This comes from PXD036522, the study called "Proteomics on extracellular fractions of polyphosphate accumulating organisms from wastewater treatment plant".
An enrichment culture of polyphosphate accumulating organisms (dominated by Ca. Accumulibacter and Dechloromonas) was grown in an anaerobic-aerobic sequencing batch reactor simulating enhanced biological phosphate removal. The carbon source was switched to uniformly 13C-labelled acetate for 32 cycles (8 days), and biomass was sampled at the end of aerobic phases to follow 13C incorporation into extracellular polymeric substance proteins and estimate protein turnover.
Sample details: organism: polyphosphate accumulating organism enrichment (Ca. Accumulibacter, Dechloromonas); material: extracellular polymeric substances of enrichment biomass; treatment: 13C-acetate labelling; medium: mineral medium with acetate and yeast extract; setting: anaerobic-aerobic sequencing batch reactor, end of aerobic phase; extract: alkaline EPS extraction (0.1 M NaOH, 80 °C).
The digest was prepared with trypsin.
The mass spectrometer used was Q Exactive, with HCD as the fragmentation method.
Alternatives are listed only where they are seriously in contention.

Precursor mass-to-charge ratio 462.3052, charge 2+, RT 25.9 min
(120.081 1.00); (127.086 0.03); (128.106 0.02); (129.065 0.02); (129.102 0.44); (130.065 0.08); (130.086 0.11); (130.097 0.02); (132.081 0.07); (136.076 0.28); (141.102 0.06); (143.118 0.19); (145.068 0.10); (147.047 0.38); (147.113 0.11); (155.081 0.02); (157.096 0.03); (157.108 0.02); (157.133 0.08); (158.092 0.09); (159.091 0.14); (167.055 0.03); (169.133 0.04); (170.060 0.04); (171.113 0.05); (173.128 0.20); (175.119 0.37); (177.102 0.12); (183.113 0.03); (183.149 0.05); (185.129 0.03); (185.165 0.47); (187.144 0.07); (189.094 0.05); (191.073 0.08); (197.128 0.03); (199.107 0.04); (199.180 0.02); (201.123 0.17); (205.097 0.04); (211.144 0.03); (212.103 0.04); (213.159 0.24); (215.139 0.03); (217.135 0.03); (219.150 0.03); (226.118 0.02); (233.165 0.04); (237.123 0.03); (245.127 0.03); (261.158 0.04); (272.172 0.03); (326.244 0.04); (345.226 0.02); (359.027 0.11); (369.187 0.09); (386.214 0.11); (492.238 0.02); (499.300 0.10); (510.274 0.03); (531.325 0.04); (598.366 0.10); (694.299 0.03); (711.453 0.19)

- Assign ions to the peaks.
  y1+ +R 175.119
y3+ +PN 386.214
y4+ +L 499.300
y5+ +V 598.366
y6+ +L 711.453
b2+ +LV 213.159
b3+ +L 326.244
y1-H2O+ 157.108
y1-NH3+ 158.092
y3-NH3+ 369.187
a2+ 185.165

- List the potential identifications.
    LVLVLPNR: 0.98

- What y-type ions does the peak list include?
  y1, y3, y4, y5 and y6.

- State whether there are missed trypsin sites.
  Missed sites: 0.

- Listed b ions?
  b2 and b3.